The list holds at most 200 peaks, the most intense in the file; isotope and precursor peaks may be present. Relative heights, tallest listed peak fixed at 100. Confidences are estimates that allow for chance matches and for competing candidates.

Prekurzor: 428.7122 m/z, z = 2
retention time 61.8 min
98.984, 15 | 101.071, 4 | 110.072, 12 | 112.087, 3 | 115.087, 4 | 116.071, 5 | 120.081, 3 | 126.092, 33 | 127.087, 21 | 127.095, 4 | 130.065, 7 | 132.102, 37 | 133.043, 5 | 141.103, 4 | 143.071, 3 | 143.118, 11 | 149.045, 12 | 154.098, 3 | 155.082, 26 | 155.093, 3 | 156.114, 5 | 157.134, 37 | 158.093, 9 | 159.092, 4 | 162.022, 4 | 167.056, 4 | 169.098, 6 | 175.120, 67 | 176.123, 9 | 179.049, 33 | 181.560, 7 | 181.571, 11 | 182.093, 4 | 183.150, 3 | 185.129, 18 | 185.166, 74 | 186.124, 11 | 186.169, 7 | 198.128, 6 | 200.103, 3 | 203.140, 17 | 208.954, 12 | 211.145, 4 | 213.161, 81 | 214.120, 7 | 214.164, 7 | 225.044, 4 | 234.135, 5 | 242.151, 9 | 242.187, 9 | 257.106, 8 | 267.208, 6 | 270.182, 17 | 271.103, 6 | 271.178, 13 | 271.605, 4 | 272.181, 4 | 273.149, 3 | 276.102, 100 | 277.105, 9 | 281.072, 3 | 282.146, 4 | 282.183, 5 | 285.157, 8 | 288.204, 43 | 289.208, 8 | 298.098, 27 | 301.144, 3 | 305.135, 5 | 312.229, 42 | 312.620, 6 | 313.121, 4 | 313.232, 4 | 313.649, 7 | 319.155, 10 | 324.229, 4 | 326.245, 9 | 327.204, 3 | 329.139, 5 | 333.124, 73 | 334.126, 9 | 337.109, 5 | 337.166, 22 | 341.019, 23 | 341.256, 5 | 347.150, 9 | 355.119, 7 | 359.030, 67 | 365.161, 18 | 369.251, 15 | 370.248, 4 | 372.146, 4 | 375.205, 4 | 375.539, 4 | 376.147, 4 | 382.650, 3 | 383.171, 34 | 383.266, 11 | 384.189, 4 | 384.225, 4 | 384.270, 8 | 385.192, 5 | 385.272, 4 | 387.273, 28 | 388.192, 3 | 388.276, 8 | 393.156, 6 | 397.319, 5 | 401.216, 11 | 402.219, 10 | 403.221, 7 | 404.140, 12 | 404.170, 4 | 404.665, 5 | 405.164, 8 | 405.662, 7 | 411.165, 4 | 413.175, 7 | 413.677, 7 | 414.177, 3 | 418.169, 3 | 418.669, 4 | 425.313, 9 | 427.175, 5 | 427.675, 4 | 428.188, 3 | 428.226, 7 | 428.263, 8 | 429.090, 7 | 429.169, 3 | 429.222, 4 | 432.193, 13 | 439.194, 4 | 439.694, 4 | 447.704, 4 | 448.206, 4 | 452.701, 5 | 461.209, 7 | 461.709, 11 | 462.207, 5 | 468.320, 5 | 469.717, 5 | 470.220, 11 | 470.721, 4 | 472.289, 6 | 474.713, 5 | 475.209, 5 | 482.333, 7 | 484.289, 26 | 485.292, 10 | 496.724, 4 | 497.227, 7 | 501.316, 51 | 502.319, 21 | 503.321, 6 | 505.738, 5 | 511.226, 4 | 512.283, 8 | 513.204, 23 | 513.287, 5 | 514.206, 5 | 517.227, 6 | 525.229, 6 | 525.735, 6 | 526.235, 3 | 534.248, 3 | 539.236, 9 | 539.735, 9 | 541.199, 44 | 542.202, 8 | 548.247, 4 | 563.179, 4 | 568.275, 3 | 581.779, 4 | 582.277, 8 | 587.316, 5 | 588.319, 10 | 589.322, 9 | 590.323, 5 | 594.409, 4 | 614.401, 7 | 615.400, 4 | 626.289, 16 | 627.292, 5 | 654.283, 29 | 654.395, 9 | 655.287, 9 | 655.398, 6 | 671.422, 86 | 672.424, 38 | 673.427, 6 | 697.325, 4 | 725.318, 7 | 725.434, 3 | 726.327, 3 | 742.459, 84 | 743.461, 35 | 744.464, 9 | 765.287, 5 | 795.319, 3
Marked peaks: 132.102 y1+; 203.140 y2+; 298.098 b2+; 355.119 b3+; 541.199 b4+; 271.103 b4++; 654.283 b5+; 725.318 b6+; 185.129 y2-H2O+; 484.289 y4-H2O+; 337.109 b3-H2O+; 513.204 a4+; 626.289 a5+; 697.325 a6+; 110.072 immonium H; 133.043 immonium C(cam); 159.092 immonium W; 271.605 b4++ isotope; 485.292 y4-H2O+ isotope; 514.206 a4+ isotope; 542.202 b4+ isotope; 627.292 a5+ isotope; 655.287 b5+ isotope; 726.327 b6+ isotope
Candidate peptides:
1) HC(+57.02)GWLAL (35%)
Observed mass: 855.410 Da

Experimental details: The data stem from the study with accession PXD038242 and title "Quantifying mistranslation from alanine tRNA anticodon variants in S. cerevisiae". The sample analysed here came from Saccharomyces cerevisiae. The sample: material: cells; medium: medium lacking leucine and uracil. The proteins underwent trypsin digestion. Data were collected with HCD fragmentation on Orbitrap Eclipse.